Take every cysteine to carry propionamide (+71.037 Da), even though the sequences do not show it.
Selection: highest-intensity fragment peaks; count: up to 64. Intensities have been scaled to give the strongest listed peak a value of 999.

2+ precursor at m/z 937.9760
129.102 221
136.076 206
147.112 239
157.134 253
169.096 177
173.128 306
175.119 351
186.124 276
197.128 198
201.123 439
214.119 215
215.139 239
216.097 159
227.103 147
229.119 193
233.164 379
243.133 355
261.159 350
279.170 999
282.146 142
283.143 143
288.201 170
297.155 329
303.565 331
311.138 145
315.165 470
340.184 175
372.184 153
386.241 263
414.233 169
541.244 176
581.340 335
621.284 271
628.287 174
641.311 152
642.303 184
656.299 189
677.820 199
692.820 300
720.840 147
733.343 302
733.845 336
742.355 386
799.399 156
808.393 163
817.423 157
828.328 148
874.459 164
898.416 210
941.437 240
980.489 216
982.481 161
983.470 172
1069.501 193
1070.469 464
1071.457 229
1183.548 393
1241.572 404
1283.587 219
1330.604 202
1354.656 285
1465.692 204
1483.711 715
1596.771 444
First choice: VTNVGDGTTHSTALELFL, probability 90%
Mods: none; Chemical formula: C82H131N21O29; Theoretical neutral mass: 1873.9422 Da; Error: -2.5 ppm; Share of listed intensity explained: 43%; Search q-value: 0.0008; Organism: Bos taurus; Measured neutral mass: 1873.937 Da; Peptide ends: one end was not made by the enzyme
Fragment annotation:
  279.170 y2
  1483.711 b15
  315.165 b3
  1596.771 b16
  201.123 b2
  1241.572 b13
  742.355 b15++
  261.159 y2-H2O
  733.845 b15-NH3++
  297.155 b3-H2O
  173.128 a2
  733.343 b15-H2O++
  1354.656 b14
  621.284 b13++
  386.241 a4
  1465.692 b15-H2O
  677.820 b14++
  1069.501 b11
  414.233 b4
  372.184 int TNVG

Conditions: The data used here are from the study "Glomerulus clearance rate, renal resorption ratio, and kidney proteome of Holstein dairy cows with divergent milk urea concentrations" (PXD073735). The origin of the sample is Bos taurus. Sample conditions: strain: German Holstein; material: kidney cortex and medulla; medium: total mixed ration, 15% crude protein. The proteins had been digested by trypsin. Acquisition was done on Q Exactive HF.